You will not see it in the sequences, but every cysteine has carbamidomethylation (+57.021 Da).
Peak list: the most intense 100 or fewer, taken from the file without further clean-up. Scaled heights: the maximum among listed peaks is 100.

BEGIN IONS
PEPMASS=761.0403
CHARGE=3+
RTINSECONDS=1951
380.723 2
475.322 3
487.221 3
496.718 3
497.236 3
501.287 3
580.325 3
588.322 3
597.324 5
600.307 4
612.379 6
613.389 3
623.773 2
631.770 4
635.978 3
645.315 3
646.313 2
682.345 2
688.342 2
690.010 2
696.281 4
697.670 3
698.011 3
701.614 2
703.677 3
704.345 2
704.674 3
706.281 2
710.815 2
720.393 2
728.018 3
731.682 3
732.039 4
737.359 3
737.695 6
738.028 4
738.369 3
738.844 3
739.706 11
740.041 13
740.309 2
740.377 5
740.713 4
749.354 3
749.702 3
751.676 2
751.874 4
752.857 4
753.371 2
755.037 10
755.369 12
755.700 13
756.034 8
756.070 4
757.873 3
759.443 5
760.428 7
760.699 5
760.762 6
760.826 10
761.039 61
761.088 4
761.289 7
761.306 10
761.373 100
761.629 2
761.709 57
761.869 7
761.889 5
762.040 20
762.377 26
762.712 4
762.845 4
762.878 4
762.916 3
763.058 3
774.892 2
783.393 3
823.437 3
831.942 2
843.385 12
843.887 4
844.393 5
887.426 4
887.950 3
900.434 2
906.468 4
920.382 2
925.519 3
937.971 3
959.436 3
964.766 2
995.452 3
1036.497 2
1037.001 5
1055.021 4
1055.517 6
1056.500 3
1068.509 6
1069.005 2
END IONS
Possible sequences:
#1 ATSFTHAMQM[+15.9949]GTEIFHSLKK [45%]
#2 ATSFTHAM[+15.9949]QMGTEIFHSLKK [45%]
Positional isomers that this scan does not fully resolve.
Measured neutral mass: 2280.099 Da
Fragment matches for the leading candidate: 475.322 = y4, 612.379 = y5, 501.287 = y8(2+), 580.325 = y10(2+), 783.393 = y13(2+), 887.426 = y15(2+), 937.971 = y16(2+), 1055.021 = y18(2+), 703.677 = y18(3+), 737.359 = y19(3+), 774.892 = y13-NH3(2+), 631.770 = b12-H2O(2+), 696.281 = b13-H2O(2+), 995.452 = b18-NH3(2+), 739.706 = precursor-CH4SO(3+), 755.037 = precursor-H2O(3+), 761.039 = precursor(3+), 737.695 = y19(3+) 13C, 738.028 = y19(3+) 13C2, 738.369 = y19(3+) 13C3, 740.041 = precursor-CH4SO(3+) 13C, 740.377 = precursor-CH4SO(3+) 13C2, 740.713 = precursor-CH4SO(3+) 13C3, 755.369 = precursor-H2O(3+) 13C, 755.700 = precursor-H2O(3+) 13C2, 756.034 = precursor-H2O(3+) 13C3, 1055.517 = y18(2+) 13C

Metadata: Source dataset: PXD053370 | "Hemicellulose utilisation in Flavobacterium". The sample derives from Flavobacterium sp. F52. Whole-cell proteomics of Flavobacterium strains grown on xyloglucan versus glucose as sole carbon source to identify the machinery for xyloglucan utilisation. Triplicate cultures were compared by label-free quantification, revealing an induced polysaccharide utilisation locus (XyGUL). Conditions of this sample: material: whole cells; medium: minimal A medium with glucose. Protein cleavage by trypsin. Acquired on Orbitrap Fusion.